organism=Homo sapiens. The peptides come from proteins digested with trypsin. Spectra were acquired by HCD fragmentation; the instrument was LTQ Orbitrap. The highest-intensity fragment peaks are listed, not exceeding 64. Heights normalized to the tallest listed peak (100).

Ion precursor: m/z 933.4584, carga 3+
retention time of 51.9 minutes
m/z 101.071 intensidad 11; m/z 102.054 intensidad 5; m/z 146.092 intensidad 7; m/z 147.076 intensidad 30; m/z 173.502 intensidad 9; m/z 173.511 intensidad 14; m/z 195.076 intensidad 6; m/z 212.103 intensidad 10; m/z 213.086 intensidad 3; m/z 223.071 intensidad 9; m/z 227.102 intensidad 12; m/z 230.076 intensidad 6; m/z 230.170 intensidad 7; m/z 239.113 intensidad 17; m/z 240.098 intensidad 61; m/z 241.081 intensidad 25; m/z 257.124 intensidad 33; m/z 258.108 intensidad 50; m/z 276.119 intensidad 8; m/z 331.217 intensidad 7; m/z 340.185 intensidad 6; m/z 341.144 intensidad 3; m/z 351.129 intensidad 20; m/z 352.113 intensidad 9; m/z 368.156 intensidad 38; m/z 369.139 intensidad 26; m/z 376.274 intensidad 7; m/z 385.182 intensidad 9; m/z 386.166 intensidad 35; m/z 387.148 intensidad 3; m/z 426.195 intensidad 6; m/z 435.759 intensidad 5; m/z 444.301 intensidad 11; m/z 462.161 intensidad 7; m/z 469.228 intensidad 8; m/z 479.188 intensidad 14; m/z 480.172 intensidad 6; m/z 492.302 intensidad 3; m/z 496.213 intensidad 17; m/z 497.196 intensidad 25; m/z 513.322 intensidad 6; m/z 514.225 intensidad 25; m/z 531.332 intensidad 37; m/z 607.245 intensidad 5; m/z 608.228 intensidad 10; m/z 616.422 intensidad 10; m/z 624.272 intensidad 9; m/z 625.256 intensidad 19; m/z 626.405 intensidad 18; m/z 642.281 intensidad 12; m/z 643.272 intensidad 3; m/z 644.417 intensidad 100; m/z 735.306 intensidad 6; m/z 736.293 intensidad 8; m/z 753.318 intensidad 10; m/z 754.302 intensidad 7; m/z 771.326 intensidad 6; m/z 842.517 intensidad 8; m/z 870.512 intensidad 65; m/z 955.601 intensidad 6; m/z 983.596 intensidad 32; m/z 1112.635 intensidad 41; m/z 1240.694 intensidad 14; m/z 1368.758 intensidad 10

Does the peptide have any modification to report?
Yes, the following: a TMT 6/10/11-plex tag on the N-terminus.

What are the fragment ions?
{"644.417": "b4", "870.512": "b6", "258.108": "y2-H2O", "1112.635": "b8", "531.332": "b3", "386.166": "y3-H2O", "257.124": "internal QQ", "983.596": "b7", "147.076": "y1", "514.225": "y4-H2O", "626.405": "b4-H2O", "1240.694": "b9", "227.102": "internal PE", "642.281": "y5-H2O", "101.071": "Imm-Q", "444.301": "b2", "1368.758": "b10", "616.422": "a4", "385.182": "internal QQQ", "842.517": "a6", "276.119": "y2", "469.228": "internal PELE", "230.170": "intact tag", "331.217": "b1", "340.185": "internal LPE", "513.322": "b3-H2O", "955.601": "a7", "771.326": "y6-H2O", "102.054": "Imm-E", "387.148": "y3-NH3", "643.272": "y5-NH3"}

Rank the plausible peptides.
#1 [+229.1629]-TLSLPELEQQQEQQQEQQQEQ (prob. 0.99)

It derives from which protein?
Apolipoprotein A-IV (APOA4, P06727), residues 367 to 387.